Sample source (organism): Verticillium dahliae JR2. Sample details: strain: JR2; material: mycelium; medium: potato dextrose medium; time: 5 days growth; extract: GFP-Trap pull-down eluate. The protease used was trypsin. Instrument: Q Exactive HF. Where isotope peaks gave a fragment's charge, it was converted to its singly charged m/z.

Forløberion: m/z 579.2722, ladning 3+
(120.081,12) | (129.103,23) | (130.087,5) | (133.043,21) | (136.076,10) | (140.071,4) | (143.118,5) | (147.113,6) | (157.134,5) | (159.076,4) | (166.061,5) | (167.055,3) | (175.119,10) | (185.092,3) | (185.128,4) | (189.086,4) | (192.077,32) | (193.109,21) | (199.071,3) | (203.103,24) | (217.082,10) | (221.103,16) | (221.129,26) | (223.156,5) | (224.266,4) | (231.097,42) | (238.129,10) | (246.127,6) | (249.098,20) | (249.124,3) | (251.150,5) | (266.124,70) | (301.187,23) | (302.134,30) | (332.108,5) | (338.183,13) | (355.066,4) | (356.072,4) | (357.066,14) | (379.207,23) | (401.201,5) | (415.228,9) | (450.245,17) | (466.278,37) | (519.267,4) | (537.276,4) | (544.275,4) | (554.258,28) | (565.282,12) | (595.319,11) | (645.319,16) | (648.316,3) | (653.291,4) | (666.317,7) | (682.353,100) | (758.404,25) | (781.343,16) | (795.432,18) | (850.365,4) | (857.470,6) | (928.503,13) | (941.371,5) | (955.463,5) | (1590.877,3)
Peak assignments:
y5+ 682.353
b2+ 266.124
y3+ 466.278
b3+ 379.207
y1-H2O+ 129.103
Imm-C(cam) 133.043
y6+ 795.432
b4+ 450.245
b7+ 781.343
y4+ 595.319
a2+ 238.129
Imm-Y 136.076
b6+ 666.317
y1+ 147.113
b8+ 941.371
y1-NH3+ 130.087
int(IASE) 401.201
y7+ 955.463
int(SED) 332.108
b5-H2O+ 519.267
b5+ 537.276
b6-H2O+ 648.316
Assignment: [+57.0215]-AHIASEDC[+57.0215]ISEYRK
Confidence: 0.55
Next best: AH[+57.0215]IASEDC[+57.0215]ISEYRK [0.15]
Neutral mass: 1734.795 Da